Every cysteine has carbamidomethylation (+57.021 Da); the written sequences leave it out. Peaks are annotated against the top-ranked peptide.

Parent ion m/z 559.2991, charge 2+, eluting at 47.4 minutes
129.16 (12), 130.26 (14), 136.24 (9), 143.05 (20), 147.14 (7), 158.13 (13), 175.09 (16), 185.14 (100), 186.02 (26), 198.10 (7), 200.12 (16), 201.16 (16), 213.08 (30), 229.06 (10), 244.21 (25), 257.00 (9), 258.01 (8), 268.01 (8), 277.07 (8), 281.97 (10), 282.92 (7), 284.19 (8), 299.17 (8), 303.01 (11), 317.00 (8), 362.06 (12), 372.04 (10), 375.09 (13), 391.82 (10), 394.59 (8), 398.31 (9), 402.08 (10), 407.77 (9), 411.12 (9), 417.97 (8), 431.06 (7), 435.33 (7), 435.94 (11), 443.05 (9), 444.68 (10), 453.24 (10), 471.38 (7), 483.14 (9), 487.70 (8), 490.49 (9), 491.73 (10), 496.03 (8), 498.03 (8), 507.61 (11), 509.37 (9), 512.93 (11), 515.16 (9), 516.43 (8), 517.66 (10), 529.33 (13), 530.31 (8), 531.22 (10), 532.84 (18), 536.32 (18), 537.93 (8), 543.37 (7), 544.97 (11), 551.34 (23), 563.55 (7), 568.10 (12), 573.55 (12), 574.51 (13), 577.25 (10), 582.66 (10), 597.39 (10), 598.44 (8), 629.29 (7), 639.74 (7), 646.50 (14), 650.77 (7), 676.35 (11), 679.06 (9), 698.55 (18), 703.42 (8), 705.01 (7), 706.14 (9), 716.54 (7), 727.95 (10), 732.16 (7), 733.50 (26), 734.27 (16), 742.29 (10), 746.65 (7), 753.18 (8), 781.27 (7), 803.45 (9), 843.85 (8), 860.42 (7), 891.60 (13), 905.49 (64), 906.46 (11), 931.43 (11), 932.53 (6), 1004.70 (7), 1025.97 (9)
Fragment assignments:
ion	m/z
y1-H2O	129.16
y1	147.14
a2	185.14
b2	213.08
y2	244.21
y3	375.09
y4-NH3	471.38
y6-NH3	629.29
y6	646.50
y7-NH3	716.54
y7	733.50
y9	905.49
y9 iso1	906.46
y10	1004.70
Best match: LVGDSSALMPK
Reliability: confident
Modifications: none
Formula: C48H84N12O16S
Monoisotopic mass: 1116.5849 Da
Precursor error: -1.1 ppm
Matched intensity: 27%
Backbone bonds with an ion: 7 of 10
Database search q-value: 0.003
Stretches of unproven order: G3-D4, S6-L8

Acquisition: Sampled organism(s): Methylorubrum extorquens PA1. Sample conditions: strain: PA1; material: bacterial cells. The protease here was trypsin. Fragment spectra were generated by HCD and measured on Orbitrap Fusion. MS2 resolution: low (0.5 m/z tolerance).